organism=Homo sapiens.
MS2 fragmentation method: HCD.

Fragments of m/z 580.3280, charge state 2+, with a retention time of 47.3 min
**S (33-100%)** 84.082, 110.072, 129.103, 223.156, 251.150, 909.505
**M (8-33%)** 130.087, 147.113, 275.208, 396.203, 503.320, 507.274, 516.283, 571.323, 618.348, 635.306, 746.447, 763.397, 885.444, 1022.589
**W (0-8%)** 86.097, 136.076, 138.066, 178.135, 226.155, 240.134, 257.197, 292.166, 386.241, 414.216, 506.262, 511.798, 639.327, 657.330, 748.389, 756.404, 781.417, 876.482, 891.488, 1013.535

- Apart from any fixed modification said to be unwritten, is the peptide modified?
  No.

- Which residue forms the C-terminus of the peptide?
  Lysine, i.e. K.

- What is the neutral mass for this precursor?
  Using (m/z − 1.00728) × 2, the mass is 1158.641 Da.

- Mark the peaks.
  147.113 is y1 +K, 275.208 is y2 +K, 503.320 is y4 +VE, 618.348 is y5 +D, 746.447 is y6 +K, 909.505 is y7 +Y, 1022.589 is y8 +I, 511.798 is y8(2+), 251.150 is b2 +HI, 414.216 is b3 +Y, 657.330 is b5 +KD, 756.404 is b6 +V, 885.444 is b7 +E, 1013.535 is b8 +K, 507.274 is b8(2+), 129.103 is y1-H2O, 130.087 is y1-NH3, 257.197 is y2-H2O, 386.241 is y3-H2O, 891.488 is y7-H2O, 396.203 is b3-H2O, 639.327 is b5-H2O, 223.156 is a2, 571.323 is prec-H2O(2+), 292.166 is int YK, 506.262 is int YKDV, 84.082 is Imm-K-NH3, 86.097 is Imm-L/I, 110.072 is Imm-H, 136.076 is Imm-Y

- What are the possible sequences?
  1) HIYKDVEKK: 0.99